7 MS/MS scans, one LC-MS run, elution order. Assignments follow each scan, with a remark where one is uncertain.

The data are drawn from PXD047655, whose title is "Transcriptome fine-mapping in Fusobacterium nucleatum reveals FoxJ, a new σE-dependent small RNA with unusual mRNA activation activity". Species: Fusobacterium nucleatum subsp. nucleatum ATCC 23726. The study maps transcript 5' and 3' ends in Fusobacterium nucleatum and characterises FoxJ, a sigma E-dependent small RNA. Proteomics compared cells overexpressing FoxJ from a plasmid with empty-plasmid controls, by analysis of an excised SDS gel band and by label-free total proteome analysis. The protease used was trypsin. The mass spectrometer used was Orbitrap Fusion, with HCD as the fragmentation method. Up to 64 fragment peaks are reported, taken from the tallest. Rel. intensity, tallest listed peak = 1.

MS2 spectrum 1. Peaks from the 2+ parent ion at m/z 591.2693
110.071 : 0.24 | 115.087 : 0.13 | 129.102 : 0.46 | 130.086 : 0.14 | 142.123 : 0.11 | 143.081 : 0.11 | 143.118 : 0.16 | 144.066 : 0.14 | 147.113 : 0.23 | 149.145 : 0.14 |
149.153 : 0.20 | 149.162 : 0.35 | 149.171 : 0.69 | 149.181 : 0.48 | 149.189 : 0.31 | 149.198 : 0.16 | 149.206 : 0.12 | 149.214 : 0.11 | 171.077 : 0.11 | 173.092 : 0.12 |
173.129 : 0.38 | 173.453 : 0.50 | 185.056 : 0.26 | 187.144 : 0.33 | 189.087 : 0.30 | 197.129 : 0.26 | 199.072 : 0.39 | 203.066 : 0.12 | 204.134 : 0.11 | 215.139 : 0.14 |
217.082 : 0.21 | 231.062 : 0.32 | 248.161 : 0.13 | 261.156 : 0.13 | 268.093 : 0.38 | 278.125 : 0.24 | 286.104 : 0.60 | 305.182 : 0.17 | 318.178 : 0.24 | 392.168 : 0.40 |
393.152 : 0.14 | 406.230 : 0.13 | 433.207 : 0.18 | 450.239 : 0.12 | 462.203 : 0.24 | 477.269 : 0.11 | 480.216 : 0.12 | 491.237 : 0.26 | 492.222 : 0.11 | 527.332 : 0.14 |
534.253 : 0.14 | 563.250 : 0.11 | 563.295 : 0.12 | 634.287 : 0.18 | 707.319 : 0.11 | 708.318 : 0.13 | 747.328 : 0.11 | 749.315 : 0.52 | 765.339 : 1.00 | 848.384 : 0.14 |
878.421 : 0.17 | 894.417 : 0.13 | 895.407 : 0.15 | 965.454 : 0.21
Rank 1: DTSIGSSTN(deam)GNK (prob. 98%)
Assigned peaks:
m/z 765.34: y_8
m/z 286.10: b_3-H2O
m/z 129.10: y_1-H2O
m/z 199.07: b_2-H2O
m/z 189.09: a_2
m/z 318.18: y_3
m/z 147.11: y_1
m/z 965.45: y_10
m/z 217.08: b_2
m/z 433.21: y_4
m/z 878.42: y_9
m/z 534.25: y_5
m/z 130.09: y_1-NH3
m/z 261.16: y_2
m/z 708.32: y_7
m/z 747.33: y_8-H2O

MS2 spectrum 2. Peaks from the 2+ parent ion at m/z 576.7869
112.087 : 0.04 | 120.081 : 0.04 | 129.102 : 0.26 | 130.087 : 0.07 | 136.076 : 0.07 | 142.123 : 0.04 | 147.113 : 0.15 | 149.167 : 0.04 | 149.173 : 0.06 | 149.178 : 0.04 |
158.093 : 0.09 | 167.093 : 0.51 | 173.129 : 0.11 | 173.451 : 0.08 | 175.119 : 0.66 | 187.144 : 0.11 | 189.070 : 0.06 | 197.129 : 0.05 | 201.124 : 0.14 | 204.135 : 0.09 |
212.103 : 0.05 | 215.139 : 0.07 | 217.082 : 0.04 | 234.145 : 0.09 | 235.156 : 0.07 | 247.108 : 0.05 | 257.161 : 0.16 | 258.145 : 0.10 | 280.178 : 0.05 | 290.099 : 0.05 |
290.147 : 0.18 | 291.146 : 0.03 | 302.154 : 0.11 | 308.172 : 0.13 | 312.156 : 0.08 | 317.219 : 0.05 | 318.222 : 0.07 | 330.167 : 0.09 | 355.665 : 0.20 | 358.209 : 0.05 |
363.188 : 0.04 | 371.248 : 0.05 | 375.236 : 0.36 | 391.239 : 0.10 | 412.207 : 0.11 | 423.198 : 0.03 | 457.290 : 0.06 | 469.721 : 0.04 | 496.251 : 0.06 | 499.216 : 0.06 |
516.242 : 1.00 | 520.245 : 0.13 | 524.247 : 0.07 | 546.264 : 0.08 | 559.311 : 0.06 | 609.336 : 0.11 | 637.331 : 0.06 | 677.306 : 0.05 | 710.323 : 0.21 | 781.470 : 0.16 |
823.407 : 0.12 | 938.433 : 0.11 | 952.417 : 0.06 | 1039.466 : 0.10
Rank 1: ITDLH(cam)PEDR (prob. 90%)
Assigned peaks:
m/z 516.24: y_4
m/z 175.12: y_1
m/z 710.32: y_5
m/z 355.67: y_5^2
m/z 290.15: y_2
m/z 520.25: y_8^2
m/z 308.17: int. LH(cam)
m/z 823.41: y_6
m/z 187.14: a_2
m/z 609.34: a_5
m/z 938.43: y_7
m/z 412.21: y_6^2
m/z 330.17: b_3
m/z 158.09: y_1-NH3
m/z 312.16: b_3-H2O
m/z 215.14: b_2
m/z 524.25: int. TDLH(cam)
m/z 637.33: b_5
m/z 499.22: y_4-NH3
m/z 197.13: b_2-H2O
m/z 280.18: int. LH(cam)-CO
m/z 469.72: y_7^2
m/z 112.09: R-NH3 immonium
m/z 217.08: int. TD
m/z 423.20: int. DLH(cam)

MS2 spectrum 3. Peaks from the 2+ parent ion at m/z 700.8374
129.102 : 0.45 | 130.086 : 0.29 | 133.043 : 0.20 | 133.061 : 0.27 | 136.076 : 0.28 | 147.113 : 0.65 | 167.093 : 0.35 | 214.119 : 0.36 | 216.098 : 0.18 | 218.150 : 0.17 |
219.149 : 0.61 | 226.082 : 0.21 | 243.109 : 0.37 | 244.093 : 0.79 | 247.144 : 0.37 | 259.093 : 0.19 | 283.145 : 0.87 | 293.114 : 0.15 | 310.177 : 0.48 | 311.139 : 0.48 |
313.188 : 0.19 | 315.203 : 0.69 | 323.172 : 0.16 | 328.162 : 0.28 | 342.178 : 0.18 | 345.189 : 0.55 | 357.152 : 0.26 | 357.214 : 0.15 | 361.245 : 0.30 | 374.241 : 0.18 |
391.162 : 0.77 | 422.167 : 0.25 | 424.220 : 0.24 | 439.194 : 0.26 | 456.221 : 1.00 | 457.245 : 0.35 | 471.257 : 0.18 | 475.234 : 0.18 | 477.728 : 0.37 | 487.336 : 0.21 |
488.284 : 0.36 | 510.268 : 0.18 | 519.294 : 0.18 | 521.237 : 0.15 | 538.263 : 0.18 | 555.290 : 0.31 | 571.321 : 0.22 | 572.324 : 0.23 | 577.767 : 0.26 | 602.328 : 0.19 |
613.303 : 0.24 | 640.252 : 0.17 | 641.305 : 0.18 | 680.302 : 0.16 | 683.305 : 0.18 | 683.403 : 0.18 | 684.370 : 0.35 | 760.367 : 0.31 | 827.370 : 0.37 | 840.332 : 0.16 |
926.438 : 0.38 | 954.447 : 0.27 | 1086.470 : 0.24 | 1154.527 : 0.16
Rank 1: FVAEH(cam)GEVC(cam)PAK (prob. 75%)
Assigned peaks:
m/z 315.20: y_3
m/z 147.11: y_1
m/z 219.15: a_2
m/z 129.10: y_1-H2O
m/z 926.44: b_8
m/z 477.73: y_8^2
m/z 827.37: b_7
m/z 247.14: b_2
m/z 760.37: y_7
m/z 130.09: y_1-NH3
m/z 954.45: y_8
m/z 577.77: y_10^2
m/z 1086.47: b_9
m/z 133.04: C(cam) immonium
m/z 641.31: b_5
m/z 475.23: y_4
m/z 218.15: y_2
m/z 1154.53: y_10

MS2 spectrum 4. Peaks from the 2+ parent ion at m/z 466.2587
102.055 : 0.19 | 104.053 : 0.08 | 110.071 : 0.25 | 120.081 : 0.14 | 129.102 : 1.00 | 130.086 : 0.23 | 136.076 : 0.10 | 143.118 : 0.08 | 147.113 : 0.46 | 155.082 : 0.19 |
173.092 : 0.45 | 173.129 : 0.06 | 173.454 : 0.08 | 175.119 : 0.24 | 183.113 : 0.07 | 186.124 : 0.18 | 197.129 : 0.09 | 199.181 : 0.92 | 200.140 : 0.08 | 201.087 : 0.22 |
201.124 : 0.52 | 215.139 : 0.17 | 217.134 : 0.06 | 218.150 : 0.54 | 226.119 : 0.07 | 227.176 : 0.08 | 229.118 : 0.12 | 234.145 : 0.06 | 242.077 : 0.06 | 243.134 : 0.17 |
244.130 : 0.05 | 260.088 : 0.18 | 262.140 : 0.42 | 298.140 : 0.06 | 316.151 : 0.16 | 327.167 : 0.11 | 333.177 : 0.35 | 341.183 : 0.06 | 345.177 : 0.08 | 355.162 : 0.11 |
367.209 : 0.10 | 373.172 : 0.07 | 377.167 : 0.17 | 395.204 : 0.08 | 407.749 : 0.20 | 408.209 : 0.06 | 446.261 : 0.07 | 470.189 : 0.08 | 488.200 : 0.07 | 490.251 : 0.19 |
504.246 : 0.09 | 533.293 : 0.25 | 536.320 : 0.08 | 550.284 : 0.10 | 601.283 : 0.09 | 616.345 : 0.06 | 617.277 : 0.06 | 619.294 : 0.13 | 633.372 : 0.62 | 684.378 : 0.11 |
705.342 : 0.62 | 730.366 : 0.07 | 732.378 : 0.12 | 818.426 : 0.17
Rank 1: IIGN(deam)SLDAK (prob. 98%)
Assigned peaks:
m/z 129.10: y_1-H2O
m/z 199.18: a_2
m/z 705.34: y_7
m/z 218.15: y_2
m/z 201.12: y_2-NH3
m/z 147.11: y_1
m/z 333.18: y_3
m/z 533.29: y_5
m/z 130.09: y_1-NH3
m/z 260.09: int. GN(deam)S
m/z 818.43: y_8
m/z 316.15: y_3-NH3
m/z 227.18: b_2
m/z 200.14: y_2-H2O
m/z 446.26: y_4
m/z 373.17: int. IGN(deam)S
m/z 242.08: int. GN(deam)S-H2O

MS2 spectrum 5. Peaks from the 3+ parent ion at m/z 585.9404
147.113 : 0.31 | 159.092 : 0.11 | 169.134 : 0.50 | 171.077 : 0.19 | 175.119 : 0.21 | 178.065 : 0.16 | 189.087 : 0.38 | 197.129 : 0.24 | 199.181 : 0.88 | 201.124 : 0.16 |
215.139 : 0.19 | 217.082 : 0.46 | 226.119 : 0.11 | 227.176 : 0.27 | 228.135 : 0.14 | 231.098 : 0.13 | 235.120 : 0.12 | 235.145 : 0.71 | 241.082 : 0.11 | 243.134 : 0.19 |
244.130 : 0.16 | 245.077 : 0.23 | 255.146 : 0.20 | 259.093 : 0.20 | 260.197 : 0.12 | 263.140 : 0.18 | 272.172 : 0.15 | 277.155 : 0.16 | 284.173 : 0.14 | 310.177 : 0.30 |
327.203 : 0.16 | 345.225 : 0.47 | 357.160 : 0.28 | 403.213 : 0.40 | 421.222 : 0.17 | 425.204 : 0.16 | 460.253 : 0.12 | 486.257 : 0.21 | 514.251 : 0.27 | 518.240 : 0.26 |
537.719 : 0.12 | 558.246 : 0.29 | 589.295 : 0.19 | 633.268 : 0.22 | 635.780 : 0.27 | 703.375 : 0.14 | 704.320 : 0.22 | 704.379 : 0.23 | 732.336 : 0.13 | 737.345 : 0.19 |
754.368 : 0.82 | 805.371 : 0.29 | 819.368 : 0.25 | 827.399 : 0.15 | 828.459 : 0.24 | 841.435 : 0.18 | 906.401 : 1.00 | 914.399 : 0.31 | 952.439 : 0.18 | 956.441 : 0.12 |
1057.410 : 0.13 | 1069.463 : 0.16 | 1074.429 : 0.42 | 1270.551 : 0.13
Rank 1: IIEEPVC(cam)C(cam)PVC(cam)NHK at M+1 (prob. 99%)
Assigned peaks:
m/z 199.18: a_2
m/z 754.37: y_6
m/z 1074.43: y_8
m/z 914.40: y_7
m/z 147.11: y_1
m/z 558.25: y_4
m/z 357.16: int. PVC(cam)
m/z 635.78: y_10^2
m/z 227.18: b_2
m/z 737.35: y_6-NH3
m/z 284.17: y_2
m/z 1270.55: y_10
m/z 1057.41: y_8-NH3
m/z 537.72: y_8^2

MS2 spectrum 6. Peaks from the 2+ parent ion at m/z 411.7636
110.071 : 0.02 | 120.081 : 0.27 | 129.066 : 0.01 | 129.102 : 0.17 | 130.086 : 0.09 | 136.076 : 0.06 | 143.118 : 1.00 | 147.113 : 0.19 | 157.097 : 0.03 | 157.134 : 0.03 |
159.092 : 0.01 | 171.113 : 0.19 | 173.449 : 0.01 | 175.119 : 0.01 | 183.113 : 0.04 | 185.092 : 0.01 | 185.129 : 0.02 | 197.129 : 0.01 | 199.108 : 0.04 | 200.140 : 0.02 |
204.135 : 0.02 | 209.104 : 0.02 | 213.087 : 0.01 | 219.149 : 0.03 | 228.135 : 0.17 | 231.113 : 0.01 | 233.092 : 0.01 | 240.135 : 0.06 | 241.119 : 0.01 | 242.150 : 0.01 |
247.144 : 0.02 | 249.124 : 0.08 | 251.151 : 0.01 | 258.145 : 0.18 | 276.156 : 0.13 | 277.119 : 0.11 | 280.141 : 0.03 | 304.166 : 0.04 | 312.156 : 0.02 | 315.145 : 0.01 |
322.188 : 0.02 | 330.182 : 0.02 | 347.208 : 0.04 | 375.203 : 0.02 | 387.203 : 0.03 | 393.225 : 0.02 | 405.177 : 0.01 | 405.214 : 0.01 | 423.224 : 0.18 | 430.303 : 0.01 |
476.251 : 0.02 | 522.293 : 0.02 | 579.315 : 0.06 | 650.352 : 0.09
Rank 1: IAAHLIGK (prob. 50%)
Assigned peaks:
m/z 147.11: y_1
m/z 129.10: y_1-H2O
m/z 130.09: y_1-NH3
m/z 157.13: a_2
m/z 393.23: b_4
m/z 204.14: y_2
m/z 110.07: H immonium
m/z 185.13: b_2
m/z 430.30: y_4

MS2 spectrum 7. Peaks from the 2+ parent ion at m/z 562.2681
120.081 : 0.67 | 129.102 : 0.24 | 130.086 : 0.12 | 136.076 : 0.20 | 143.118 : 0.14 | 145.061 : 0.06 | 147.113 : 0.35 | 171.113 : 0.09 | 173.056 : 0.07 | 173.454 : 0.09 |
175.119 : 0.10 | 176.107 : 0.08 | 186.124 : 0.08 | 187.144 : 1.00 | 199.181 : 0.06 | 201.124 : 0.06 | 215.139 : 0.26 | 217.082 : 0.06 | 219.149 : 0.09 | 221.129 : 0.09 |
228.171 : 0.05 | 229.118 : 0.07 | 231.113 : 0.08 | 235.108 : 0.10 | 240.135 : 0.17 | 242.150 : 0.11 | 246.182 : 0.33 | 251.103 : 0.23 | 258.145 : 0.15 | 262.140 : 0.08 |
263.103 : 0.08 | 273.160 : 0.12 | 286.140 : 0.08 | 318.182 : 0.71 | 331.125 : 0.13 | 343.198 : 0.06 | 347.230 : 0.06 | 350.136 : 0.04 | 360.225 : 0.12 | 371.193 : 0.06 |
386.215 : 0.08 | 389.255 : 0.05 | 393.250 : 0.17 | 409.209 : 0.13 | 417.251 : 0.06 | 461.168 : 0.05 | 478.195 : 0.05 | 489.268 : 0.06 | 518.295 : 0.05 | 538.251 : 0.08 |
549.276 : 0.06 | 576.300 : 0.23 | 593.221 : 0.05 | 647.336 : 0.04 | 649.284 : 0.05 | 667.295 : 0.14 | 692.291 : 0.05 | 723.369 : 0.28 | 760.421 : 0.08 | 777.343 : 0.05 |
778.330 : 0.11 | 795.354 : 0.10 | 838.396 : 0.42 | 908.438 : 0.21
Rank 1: N(deam)GIDFSENVK (prob. 98%)
Assigned peaks:
m/z 120.08: F immonium
m/z 838.40: y_7
m/z 147.11: y_1
m/z 246.18: y_2
m/z 723.37: y_6
m/z 129.10: y_1-H2O
m/z 576.30: y_5
m/z 258.15: a_3
m/z 331.13: int. SEN
m/z 360.23: y_3
m/z 130.09: y_1-NH3
m/z 286.14: b_3
m/z 173.06: b_2
m/z 343.20: y_3-NH3
m/z 145.06: a_2
m/z 489.27: y_4
m/z 228.17: y_2-H2O
m/z 478.20: int. FSEN
m/z 350.14: int. DFS